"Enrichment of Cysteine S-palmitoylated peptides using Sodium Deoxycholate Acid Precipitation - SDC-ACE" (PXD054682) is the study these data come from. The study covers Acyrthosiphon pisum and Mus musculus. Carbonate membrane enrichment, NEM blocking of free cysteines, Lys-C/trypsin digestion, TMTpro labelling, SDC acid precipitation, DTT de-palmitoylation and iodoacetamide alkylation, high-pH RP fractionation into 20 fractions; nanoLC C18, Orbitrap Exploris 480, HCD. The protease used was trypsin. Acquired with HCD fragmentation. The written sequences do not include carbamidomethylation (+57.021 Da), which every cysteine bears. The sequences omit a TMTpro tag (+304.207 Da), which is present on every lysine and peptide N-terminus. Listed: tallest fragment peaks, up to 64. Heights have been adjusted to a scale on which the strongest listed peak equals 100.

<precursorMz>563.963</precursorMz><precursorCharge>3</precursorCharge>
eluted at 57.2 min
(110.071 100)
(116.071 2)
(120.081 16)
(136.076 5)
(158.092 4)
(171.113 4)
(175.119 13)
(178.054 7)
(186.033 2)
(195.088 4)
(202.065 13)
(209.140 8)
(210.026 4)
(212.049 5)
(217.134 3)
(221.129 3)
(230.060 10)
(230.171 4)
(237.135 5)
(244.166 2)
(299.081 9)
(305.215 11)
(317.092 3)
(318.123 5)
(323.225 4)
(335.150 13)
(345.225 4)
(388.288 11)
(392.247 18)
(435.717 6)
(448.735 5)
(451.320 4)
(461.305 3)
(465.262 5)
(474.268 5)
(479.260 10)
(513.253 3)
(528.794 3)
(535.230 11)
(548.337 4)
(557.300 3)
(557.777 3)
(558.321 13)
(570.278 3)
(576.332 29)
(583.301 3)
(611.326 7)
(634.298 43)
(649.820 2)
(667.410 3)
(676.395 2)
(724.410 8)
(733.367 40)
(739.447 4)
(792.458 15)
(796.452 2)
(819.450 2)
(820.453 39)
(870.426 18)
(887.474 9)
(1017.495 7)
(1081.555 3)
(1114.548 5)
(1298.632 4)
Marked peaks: 175.119 y1 | 335.150 y2 | 535.230 y4 | 634.298 y5 | 733.367 y6 | 870.426 y7 | 435.717 y7^2 | 1017.495 y8 | 1114.548 y9 | 557.777 y9^2 | 1298.632 y11 | 649.820 y11^2 | 392.247 b1 | 576.332 b3 | 820.453 b5 | 479.260 b6^2 | 528.794 b7^2 | 158.092 y1-NH3 | 318.123 y2-NH3 | 558.321 b3-H2O | 461.305 a2 | 548.337 a3 | 792.458 a5 | 171.113 internal VA | 209.140 internal HV-CO | 237.135 internal HV | 110.071 imm. H | 120.081 imm. F | 305.215 cleaved tag
Suggested sequence: SPSPFHVVAECR 0.99
Explained intensity: 73%; Bonds covered: 9 of 11